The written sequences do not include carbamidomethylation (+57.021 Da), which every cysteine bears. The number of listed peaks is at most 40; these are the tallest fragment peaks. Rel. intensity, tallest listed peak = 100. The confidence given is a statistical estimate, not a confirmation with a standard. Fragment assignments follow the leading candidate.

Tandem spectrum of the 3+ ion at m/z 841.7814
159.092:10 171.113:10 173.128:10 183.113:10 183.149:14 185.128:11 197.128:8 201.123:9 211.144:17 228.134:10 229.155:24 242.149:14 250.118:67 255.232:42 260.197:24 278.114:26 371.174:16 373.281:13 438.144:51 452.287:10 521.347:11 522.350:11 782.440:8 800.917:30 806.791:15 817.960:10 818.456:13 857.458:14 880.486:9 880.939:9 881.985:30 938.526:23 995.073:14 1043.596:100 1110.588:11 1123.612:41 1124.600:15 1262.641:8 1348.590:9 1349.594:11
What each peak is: 260.197 is y2 +LK, 373.281 is y3 +I, 782.440 is y14++, 817.960 is y15++ +A, 881.985 is y16++ +Q, 938.526 is y17++ +L, 995.073 is y18++ +L, 1043.596 is y19++ +P, 1123.612 is y20++ +C, 278.114 is b2 +NY, 438.144 is b3 +C, 250.118 is a2, 183.149 is internal PL-CO, 185.128 is internal LA, 211.144 is internal PL, 242.149 is internal LQ, 371.174 is internal CPL, 452.287 is internal PLLQ, 818.456 is y15++ isotope
Rank 1: NYCPLLQAFASTDRSELALILK, 0.90
Modifications: only the fixed ones; Calculated monoisotopic mass: 2522.3203 Da; Precursor mass error: +0.8 ppm; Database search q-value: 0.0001; Protein: Protein krasavietz (kra, Q9VNE2); Organism: Drosophila melanogaster; Measured neutral mass: 2522.322 Da

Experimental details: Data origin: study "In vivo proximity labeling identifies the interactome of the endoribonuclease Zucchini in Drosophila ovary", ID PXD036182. The biological source of the sample is Drosophila melanogaster. Sample details: material: ovary; genotype: transgenic Zucchini-TurboID; treatment: bait: Zucchini-TurboID; extract: streptavidin-enriched biotinylated peptides. Enzyme: trypsin. Instrument and fragmentation method: Orbitrap Eclipse, HCD.